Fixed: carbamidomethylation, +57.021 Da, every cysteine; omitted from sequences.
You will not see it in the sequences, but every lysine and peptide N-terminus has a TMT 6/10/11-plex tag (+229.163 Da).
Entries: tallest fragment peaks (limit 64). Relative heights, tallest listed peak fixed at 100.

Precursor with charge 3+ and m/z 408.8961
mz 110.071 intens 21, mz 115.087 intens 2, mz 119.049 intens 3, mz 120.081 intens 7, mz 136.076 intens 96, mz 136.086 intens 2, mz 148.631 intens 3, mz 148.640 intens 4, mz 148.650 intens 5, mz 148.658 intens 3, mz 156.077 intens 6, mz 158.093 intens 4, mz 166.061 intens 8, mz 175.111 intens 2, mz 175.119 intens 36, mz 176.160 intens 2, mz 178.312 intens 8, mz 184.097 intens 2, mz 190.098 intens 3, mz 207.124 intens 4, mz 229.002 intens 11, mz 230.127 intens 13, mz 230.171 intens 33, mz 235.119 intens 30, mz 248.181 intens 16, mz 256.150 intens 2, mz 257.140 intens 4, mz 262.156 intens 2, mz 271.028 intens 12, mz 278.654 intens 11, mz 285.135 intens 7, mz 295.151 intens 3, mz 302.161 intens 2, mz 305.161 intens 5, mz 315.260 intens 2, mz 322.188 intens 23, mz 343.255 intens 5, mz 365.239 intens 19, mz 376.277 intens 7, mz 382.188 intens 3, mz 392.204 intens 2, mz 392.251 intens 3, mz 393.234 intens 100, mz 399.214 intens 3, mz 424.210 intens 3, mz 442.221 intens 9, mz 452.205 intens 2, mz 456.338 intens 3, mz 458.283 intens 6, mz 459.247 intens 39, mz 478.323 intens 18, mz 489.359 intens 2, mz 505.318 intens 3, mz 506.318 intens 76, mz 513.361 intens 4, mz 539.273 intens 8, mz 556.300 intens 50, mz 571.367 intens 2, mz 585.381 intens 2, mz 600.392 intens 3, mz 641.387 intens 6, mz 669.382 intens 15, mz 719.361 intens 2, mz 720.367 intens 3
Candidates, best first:
- YLYPHFR (very high)
Monoisotopic mass: 1223.6654 Da
Backbone bonds with an ion: 6 of 6
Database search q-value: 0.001
Protein: 26S proteasome non-ATPase regulatory subunit 6 homolog (RPN7, Q93Y35)
Residues: 285-291
Organism: Arabidopsis thaliana
Stretches of unproven order: none
Interpreted peaks:
mz 110.071 intens 21 "imm H", mz 115.087 intens 2 "unassigned", mz 119.049 intens 3 "unassigned", mz 120.081 intens 7 "imm F", mz 136.076 intens 96 "imm Y", mz 136.086 intens 2 "unassigned", mz 148.631 intens 3 "unassigned", mz 148.640 intens 4 "unassigned", mz 148.650 intens 5 "unassigned", mz 148.658 intens 3 "unassigned", mz 156.077 intens 6 "unassigned", mz 158.093 intens 4 "y1-NH3", mz 166.061 intens 8 "unassigned", mz 175.111 intens 2 "unassigned", mz 175.119 intens 36 "y1", mz 176.160 intens 2 "unassigned", mz 178.312 intens 8 "unassigned", mz 184.097 intens 2 "unassigned", mz 190.098 intens 3 "unassigned", mz 207.124 intens 4 "PH-CO internal", mz 229.002 intens 11 "unassigned", mz 230.127 intens 13 "y3^2", mz 230.171 intens 33 "cleaved tag", mz 235.119 intens 30 "PH internal", mz 248.181 intens 16 "unassigned", mz 256.150 intens 2 "unassigned", mz 257.140 intens 4 "HF-CO internal", mz 262.156 intens 2 "unassigned", mz 271.028 intens 12 "unassigned", mz 278.654 intens 11 "y4^2", mz 285.135 intens 7 "HF internal", mz 295.151 intens 3 "unassigned", mz 302.161 intens 2 "unassigned", mz 305.161 intens 5 "y2-NH3", mz 315.260 intens 2 "unassigned", mz 322.188 intens 23 "y2", mz 343.255 intens 5 "unassigned", mz 365.239 intens 19 "a1", mz 376.277 intens 7 "unassigned", mz 382.188 intens 3 "PHF internal", mz 392.204 intens 2 "unassigned", mz 392.251 intens 3 "unassigned", mz 393.234 intens 100 "b1", mz 399.214 intens 3 "unassigned", mz 424.210 intens 3 "unassigned", mz 442.221 intens 9 "y3-NH3", mz 452.205 intens 2 "unassigned", mz 456.338 intens 3 "unassigned", mz 458.283 intens 6 "unassigned", mz 459.247 intens 39 "y3", mz 478.323 intens 18 "a2", mz 489.359 intens 2 "unassigned", mz 505.318 intens 3 "unassigned", mz 506.318 intens 76 "b2", mz 513.361 intens 4 "unassigned", mz 539.273 intens 8 "y4-NH3", mz 556.300 intens 50 "y4", mz 571.367 intens 2 "unassigned", mz 585.381 intens 2 "unassigned", mz 600.392 intens 3 "unassigned", mz 641.387 intens 6 "a3", mz 669.382 intens 15 "b3", mz 719.361 intens 2 "y5", mz 720.367 intens 3 "unassigned"

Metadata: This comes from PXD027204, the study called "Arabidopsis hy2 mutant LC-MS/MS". Sample from Arabidopsis thaliana. The sample: strain: Col-4; material: seedlings; genotype: wild type; medium: half-strength Murashige and Skoog, 1% sucrose, agar; fraction: 5. Digestion was done with trypsin. Spectra from Orbitrap Fusion Lumos, fragmentation method HCD.